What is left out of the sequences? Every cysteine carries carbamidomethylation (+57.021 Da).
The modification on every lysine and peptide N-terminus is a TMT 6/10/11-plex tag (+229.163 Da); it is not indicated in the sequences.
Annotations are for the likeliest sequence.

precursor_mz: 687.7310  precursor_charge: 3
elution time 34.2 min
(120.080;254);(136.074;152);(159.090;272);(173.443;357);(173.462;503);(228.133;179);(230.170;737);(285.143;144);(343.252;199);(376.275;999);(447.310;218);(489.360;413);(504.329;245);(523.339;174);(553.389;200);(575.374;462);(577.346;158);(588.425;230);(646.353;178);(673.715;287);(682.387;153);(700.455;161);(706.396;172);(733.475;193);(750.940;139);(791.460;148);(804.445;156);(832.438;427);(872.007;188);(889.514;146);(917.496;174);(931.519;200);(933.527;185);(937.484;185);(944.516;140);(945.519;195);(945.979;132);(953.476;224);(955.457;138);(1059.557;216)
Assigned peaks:
* 376.275 = y1 +K
* 504.329 = y2 +Q
* 575.374 = y3 +A
* 889.514 = y6 +SNL
* 646.353 = b4
* 832.438 = b5 +W
* 945.519 = b6 +I
* 1059.557 = b7 +N
* 159.090 = W immonium
* 230.170 = intact tag
Peptide: TLDSWINISNLAQK
Reliability: 98%
Modified residues: only the fixed ones
Formula: C87[13C]8H155N21[15N]2O27
Error: +1.9 ppm
Cleavages seen: 8 of 13
Precursor neutral mass: 2060.171 Da

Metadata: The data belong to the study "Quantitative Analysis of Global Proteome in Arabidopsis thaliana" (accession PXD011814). The sample comes from Arabidopsis thaliana. Recorded for this sample: material: seedling. Proteins were digested with trypsin. Instrument: Q Exactive; fragmentation: HCD.